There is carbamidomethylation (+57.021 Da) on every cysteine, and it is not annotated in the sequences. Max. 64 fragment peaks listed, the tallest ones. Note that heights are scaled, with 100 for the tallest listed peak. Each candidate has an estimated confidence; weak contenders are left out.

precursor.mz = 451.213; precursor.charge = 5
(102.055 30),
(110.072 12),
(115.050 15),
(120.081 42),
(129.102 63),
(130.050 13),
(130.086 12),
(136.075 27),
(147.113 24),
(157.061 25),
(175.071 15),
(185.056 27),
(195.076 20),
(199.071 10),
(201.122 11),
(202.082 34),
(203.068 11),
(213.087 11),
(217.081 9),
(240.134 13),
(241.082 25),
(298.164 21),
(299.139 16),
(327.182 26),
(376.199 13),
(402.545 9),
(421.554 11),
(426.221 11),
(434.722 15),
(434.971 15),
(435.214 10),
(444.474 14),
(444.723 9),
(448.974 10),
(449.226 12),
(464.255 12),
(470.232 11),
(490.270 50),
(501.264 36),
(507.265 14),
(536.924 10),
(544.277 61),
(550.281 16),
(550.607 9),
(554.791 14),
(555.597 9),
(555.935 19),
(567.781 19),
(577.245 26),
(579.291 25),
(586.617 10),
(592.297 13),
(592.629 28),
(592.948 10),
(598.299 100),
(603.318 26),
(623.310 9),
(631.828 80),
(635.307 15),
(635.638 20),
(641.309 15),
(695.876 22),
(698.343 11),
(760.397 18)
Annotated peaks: y1 +K (147.113), y4++ +YRE (298.164), y7++ +VRE (490.270), y7+++ (327.182), y8++ +E (554.791), y9++ +P (603.318), y9+++ (402.545), y10++ +G (631.828), y10+++ (421.554), y11++ +K (695.876), y11+++ (464.255), y12++ +E (760.397), y12+++ (507.265), y13+++ +E (550.281), y14+++ +S (579.291), y15+++ +G (598.299), y16+++ +E (641.309), b2 +SN (202.082), y1-H2O (129.102), y1-NH3 (130.086), y10-NH3++ (623.310), b2-NH3 (185.056), int(SE-H2O) (199.071), int(SE) (217.081), immonium E (102.055), immonium Y (136.075)
Candidates, best first:
#1 SNEEGSEEKGPEVREYREK	99%
Modifications: none
Molecular formula: C92H146N28O38
Theoretical neutral mass: 2251.0353 Da
Share of listed intensity explained: 52%
Cleavages seen: 13 of 18
Protein match: 14-3-3 protein sigma (SFN, P31947)
Taxon: Homo sapiens
Residues the ladder does not order: S1-N2, V13-E15, Y16-E18

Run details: Species of origin: Homo sapiens. Experimental condition: material: colorectal tissue, microdissected cells (FFPE); clinical group: adenoma. For digestion, trypsin was used. Fragmentation method: HCD.